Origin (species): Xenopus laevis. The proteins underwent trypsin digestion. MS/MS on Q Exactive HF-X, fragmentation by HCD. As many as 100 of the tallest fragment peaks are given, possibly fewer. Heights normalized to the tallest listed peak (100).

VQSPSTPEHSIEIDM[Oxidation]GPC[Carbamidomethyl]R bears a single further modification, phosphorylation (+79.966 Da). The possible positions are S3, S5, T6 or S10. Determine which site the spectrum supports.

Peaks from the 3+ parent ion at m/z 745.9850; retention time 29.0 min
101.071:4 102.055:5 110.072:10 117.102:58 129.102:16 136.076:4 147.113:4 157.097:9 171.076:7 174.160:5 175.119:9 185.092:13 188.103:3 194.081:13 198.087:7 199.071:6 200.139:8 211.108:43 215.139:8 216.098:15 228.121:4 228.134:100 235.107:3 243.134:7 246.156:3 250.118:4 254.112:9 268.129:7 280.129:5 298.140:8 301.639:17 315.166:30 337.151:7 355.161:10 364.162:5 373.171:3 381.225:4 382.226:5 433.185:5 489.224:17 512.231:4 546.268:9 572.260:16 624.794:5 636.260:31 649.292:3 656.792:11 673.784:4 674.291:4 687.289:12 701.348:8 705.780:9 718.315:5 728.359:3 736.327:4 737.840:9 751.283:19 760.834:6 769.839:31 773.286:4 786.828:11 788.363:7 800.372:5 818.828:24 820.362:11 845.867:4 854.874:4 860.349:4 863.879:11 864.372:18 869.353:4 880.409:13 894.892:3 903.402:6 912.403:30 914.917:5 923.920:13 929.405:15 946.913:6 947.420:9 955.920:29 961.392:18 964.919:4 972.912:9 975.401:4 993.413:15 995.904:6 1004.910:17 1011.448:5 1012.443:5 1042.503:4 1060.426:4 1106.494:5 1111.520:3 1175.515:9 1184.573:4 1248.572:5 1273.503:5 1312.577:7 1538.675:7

y11^2 at 705.780, y13^2 at 818.828 and y10 at 1273.503 can be matched with the modification on S10, but not with it on T6. Placement on S10 fits y11^2 at 705.780, y13^2 at 818.828 and y10 at 1273.503; placement on S5 does not. The ion evidence from b3 at 315.166, y13^2 at 818.828 and y16^2 at 961.392 matches a modified S10 and not a modification on S3. Assigned site S10: VQSPSTPEHS[Phospho]IEIDM[Oxidation]GPC[Carbamidomethyl]R.

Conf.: 99%
Annotated peaks:
ion	m/z
y1	175.119
y4	489.224
y5	636.260
y6	751.283
y7	864.372
y8	993.413
y9	1106.494
y10	1273.503
y11^2	705.780
y13^2	818.828
y14^2	869.353
y16^2	961.392
y17^2	1004.910
b2	228.134
b3	315.166
y5-CH4SO	572.260
y6-CH4SO	687.289
y7-CH4SO	800.372
y8-H2O	975.401
y9-CH4SO	1042.503
y10-H3PO4	1175.515
y11-H3PO4	1312.577
y11-H3PO4^2	656.792
y11-CH4SO^2	673.784
y13-H3PO4	1538.675
y13-H3PO4^2	769.839
y13-CH4SO^2	786.828
y14-H3PO4^2	820.362
y14-H2O^2	860.349
y15-H3PO4^2	863.879
y16-H3PO4^2	912.403
y17-H3PO4^2	955.920
y17-CH4SO^2	972.912
y17-H2O^2	995.904
y18-NH3^2	1060.426
b2-NH3	211.108
b3-NH3	298.140
a2	200.139
int(SP-CO)	157.097
int(SP)	185.092
int(QS-CO)	188.103
int(QS-H2O)	198.087
int(IE-CO)	215.139
int(QS)	216.098
int(IE)	243.134
int(PEH)	364.162
int(SPST)	373.171
int(PSTPEH)	649.292
int(PEHS[Phospho]IE)	773.286
imm Q	101.071
imm E	102.055
imm H	110.072
y11-CH4SO^2 M+1	674.291